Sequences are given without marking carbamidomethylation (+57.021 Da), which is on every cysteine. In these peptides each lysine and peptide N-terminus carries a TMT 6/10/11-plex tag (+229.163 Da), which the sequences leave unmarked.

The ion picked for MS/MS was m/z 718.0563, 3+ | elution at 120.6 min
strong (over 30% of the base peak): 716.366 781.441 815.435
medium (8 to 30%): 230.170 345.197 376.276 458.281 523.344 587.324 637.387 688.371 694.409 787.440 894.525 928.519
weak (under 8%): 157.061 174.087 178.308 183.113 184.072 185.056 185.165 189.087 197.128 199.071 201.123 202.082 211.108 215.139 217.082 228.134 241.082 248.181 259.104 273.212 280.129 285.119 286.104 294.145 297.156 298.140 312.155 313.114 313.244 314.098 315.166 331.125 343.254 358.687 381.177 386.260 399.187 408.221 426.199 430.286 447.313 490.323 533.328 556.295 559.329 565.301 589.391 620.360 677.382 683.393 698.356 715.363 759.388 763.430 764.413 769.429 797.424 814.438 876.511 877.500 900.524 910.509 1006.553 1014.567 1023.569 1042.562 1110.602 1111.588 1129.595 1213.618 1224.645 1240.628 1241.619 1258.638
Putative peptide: DLEEVLNSELSGNFK
Match probability: 99%
Other candidates: n/a
Chemical formula: C89[13C]8H156N20[15N]2O32; Error: +0.3 ppm; Explained intensity: 91%; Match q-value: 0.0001; Protein: Annexin A13 (Anxa13, Q99JG3); Taxon: Mus musculus; Observed mass: 2151.147 Da; Residues whose order the peaks leave open: none
Ion assignments:
mz,ion
376.276,y(1) +K
523.344,y(2) +F
637.387,y(3) +N
694.409,y(4) +G
781.441,y(5) +S
894.525,y(6) +L
1023.569,y(7) +E
1110.602,y(8) +S
1224.645,y(9) +N
345.197,b(1) +D
458.281,b(2) +L
587.324,b(3) +E
716.366,b(4) +E
815.435,b(5) +V
928.519,b(6) +L
1042.562,b(7) +N
1129.595,b(8) +S
1258.638,b(9) +E
620.360,y(3)-NH3
677.382,y(4)-NH3
763.430,y(5)-H2O
764.413,y(5)-NH3
876.511,y(6)-H2O
877.500,y(6)-NH3
698.356,b(4)-H2O
797.424,b(5)-H2O
910.509,b(6)-H2O
1111.588,b(8)-H2O
1240.628,b(9)-H2O
1241.619,b(9)-NH3
430.286,a(2)
559.329,a(3)
688.371,a(4)
787.440,a(5)
900.524,a(6)
1014.567,a(7)
174.087,NS-CO internal
183.113,LS-H2O internal
184.072,NS-H2O internal
189.087,SE-CO internal
199.071,SE-H2O internal
201.123,LS internal
202.082,NS internal
217.082,SE internal
228.134,LN internal
259.104,SGN internal
297.156,LNS-H2O internal
313.114,NSE-H2O internal
315.166,LNS internal
331.125,NSE internal
230.170,whole tag

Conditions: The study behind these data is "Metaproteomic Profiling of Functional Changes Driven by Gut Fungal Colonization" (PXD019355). Sample from Mus musculus. Sample conditions: material: jejunal tissue. The enzyme used for digestion was trypsin. For these measurements the instrument was Orbitrap Fusion Lumos and fragmentation was done by HCD.